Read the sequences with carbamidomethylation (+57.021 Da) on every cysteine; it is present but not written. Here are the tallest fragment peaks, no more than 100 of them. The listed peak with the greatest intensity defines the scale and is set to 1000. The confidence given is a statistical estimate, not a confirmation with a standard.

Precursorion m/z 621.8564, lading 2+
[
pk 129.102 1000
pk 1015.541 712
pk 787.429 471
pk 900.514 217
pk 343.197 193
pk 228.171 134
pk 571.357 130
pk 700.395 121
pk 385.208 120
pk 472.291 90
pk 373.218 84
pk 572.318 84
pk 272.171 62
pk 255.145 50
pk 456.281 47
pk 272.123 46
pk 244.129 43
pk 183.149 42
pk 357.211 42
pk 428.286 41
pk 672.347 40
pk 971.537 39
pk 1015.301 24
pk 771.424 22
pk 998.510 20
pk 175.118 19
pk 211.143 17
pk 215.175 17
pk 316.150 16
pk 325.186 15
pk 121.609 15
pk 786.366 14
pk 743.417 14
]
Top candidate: VKDISEVVTPR (confident, 99%)
PTMs: none | Theoretical neutral mass: 1241.6980 Da | Share of listed intensity explained: 67% | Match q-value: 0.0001 | Precursor neutral mass: 1241.698 Da
Marked peaks: 175.118 is y1, 211.143 is b2-NH3, 228.171 is b2, 244.129 is int(KD), 255.145 is y2-NH3, 272.171 is y2, 316.150 is int(DIS), 325.186 is b3-H2O, 343.197 is b3, 357.211 is int(KDI), 373.218 is y3, 428.286 is a4, 456.281 is b4, 472.291 is y4, 571.357 is y5, 572.318 is y10++, 700.395 is y6, 771.424 is b7, 787.429 is y7, 900.514 is y8, 971.537 is b9, 998.510 is y9-NH3, 1015.541 is y9

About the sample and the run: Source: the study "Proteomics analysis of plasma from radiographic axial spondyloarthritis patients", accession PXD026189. Organism of origin: Homo sapiens. The digest was prepared with trypsin. Note that the instrument was Q Exactive HF.